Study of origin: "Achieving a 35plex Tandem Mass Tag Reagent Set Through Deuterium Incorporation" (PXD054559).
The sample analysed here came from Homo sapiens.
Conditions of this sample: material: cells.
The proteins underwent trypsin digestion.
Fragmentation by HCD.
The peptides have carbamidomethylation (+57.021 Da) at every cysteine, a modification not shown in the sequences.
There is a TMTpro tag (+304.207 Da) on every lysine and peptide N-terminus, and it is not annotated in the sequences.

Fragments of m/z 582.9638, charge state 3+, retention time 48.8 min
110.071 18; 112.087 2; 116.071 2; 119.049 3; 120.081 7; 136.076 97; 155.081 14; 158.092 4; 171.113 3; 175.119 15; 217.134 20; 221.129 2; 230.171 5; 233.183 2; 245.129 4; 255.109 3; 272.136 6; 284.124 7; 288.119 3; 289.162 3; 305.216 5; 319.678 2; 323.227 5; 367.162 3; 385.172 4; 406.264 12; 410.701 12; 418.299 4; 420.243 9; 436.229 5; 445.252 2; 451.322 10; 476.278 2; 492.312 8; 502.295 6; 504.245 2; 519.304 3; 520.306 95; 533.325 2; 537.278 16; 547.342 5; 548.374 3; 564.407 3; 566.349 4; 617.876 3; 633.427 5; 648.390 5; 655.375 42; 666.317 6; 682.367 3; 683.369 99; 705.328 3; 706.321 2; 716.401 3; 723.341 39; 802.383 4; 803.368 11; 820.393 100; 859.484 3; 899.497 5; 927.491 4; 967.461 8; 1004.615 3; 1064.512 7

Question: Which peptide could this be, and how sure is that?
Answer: TNYPFPGETFNR
Conf.: 99%

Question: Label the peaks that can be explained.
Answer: y(1) +R at 175.119; y(2) +N at 289.162; y(3) +F at 436.229; y(4) +T at 537.278; y(5) +E at 666.317; y(6) +G at 723.341; y(7) +P at 820.393; y(7)++ at 410.701; y(8) +F at 967.461; y(9) +P at 1064.512; b(1) +T at 406.264; b(2) +N at 520.306; b(3) +Y at 683.369; b(5) +PF at 927.491; y(1)-NH3 at 158.092; y(2)-NH3 at 272.136; y(6)-H2O at 705.328; y(6)-NH3 at 706.321; y(7)-H2O at 802.383; y(7)-NH3 at 803.368; b(2)-H2O at 502.295; a(2) at 492.312; a(3) at 655.375; a(5) at 899.497; internal PG at 155.081; internal PF-CO at 217.134; internal PF at 245.129; internal PGE at 284.124; internal GET at 288.119; internal PGET at 385.172; immonium R-NH3 at 112.087; immonium F at 120.081; immonium Y at 136.076; whole tag at 305.216